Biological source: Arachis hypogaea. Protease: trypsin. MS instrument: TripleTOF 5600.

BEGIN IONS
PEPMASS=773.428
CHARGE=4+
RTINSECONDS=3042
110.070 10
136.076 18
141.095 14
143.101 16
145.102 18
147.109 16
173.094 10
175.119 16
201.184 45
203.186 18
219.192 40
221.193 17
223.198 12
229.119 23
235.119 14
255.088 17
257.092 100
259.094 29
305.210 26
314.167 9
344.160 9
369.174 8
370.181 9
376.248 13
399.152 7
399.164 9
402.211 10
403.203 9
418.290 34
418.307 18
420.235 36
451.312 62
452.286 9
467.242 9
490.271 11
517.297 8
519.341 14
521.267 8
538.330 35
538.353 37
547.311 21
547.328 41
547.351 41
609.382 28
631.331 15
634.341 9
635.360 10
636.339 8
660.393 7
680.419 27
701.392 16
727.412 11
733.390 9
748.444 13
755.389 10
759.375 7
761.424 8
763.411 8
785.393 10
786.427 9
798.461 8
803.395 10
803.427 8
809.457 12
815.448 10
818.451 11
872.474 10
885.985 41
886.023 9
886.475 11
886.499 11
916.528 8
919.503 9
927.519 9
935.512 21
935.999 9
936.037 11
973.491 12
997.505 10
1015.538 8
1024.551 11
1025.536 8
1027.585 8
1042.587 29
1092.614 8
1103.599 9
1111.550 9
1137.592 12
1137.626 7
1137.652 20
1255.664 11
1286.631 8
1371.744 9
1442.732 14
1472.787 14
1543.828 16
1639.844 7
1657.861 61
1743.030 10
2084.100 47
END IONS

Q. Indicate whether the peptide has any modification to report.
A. Yes, it carries an iTRAQ 8-plex tag on the N-terminus and an iTRAQ 8-plex tag on K24.

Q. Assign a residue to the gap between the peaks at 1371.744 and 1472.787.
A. The gap is 101.043, which matches threonine (T), residue mass 101.048.

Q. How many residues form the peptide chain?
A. 24 residues.

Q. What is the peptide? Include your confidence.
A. [iTRAQ8plex]-LEPGPPELPHTANIVVDVVEAASK[iTRAQ8plex] (0.99)

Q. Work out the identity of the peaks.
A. y1 = 451.31; b13 = 1657.86; b17 = 2084.10; b14²⁺ = 885.99; b2 = 547.33; y2 = 538.35; b1 = 418.29; y3 = 609.38; y4 = 680.42; cleaved tag = 305.21; b15²⁺ = 935.51; b8 = 1137.65; b12 = 1543.83; b11 = 1472.79; a2 = 519.34; y5 = 809.46; b7 = 1024.55; imm(H) = 110.07; b10 = 1371.74; VVD internal = 314.17; b12-H2O²⁺ = 763.41; b5 = 798.46; b13-H2O = 1639.84

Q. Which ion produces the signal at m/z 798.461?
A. The peak at m/z 798.461 is the ion b5, which here means the first 5 residues (LEPGP), charge 1+.

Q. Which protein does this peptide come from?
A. Bacterial surface antigen (D15) domain-containing protein (Ahy_B10g102509, A0A444X284), residues 139 to 162.

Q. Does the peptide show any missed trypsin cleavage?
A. The peptide contains none.